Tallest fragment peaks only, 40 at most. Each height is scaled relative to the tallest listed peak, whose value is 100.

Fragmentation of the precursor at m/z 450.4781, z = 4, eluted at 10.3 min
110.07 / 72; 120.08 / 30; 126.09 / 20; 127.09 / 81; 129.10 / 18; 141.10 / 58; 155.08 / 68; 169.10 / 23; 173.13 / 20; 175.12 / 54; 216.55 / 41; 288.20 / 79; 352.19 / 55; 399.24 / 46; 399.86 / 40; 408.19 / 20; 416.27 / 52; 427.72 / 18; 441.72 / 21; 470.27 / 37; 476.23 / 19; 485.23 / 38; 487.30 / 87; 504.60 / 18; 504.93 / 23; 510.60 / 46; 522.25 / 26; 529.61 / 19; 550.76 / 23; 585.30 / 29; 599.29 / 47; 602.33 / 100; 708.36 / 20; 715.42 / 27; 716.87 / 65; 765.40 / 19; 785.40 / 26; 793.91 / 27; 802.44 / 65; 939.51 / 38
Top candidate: APGPGEK(mal)HHSIDAQLR
Conf.: near certain, 99%
Elemental formula: C76H119N25O26
Theoretical neutral mass: 1797.8758 Da
Precursor mass error: +4.2 ppm
Bonds covered: 9 of 15
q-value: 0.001
Measured neutral mass: 1797.883 Da
Order not shown by the fragments: A1-P2, G3-H8
Fragment annotation:
- y5+, 602.33
- y4+, 487.30
- int PG-CO, 127.09
- y2+, 288.20
- imm. H, 110.07
- int PG, 155.08
- y7+, 802.44
- a2+, 141.10
- y1+, 175.12
- y3+, 416.27
- b11++, 599.29
- y3-NH3+, 399.24
- b11+++, 399.86
- y8+, 939.51
- y5-NH3+, 585.30
- y6+, 715.42
- b2+, 169.10

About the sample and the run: Sample origin: Zea mays. Conditions of this sample: strain: Qingnong-11; material: young leaves; time: four-leaf stage; setting: greenhouse, 25 °C; extract: anti-malonyllysine antibody enrichment of tryptic peptides. Digestion was done with trypsin. Acquisition: HCD on Q Exactive Plus.